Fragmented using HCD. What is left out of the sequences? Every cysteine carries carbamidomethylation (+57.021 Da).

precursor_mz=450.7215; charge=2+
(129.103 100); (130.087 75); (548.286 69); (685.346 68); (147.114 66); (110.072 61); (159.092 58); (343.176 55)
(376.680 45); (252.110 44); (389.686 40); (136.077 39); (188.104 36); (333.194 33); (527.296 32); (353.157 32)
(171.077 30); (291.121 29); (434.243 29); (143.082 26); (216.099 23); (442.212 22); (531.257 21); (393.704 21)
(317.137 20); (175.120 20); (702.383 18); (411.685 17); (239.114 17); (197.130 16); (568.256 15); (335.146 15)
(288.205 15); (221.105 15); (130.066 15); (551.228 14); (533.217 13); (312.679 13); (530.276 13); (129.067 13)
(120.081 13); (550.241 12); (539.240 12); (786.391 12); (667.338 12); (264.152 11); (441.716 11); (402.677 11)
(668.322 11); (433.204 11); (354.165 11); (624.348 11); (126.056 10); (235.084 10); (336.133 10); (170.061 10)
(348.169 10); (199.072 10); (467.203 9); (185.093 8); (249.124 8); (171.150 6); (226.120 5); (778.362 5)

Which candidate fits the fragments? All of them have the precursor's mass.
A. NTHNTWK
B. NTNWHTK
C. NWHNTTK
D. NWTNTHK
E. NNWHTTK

A, NTHNTWK.

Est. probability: 99%
Peaks accounted for:
y1 147.11
y2 333.19
y3 434.24
y4 548.29
y5 685.35
y5^2 343.18
y6 786.39
y6^2 393.70
b2 216.10
b3 353.16
b4 467.20
b5 568.26
y1-H2O 129.10
y1-NH3 130.09
y4-H2O 530.28
y4-NH3 531.26
y5-H2O 667.34
y5-NH3 668.32
b2-NH3 199.07
b3-H2O 335.15
b3-NH3 336.13
b5-H2O 550.24
b5-NH3 551.23
a2 188.10
precursor-H2O^2 441.72
precursor-NH3^2 442.21
TH-H2O internal 221.11
TH internal 239.11
HN internal 252.11
HNTW internal 539.24
H immonium 110.07
W immonium 159.09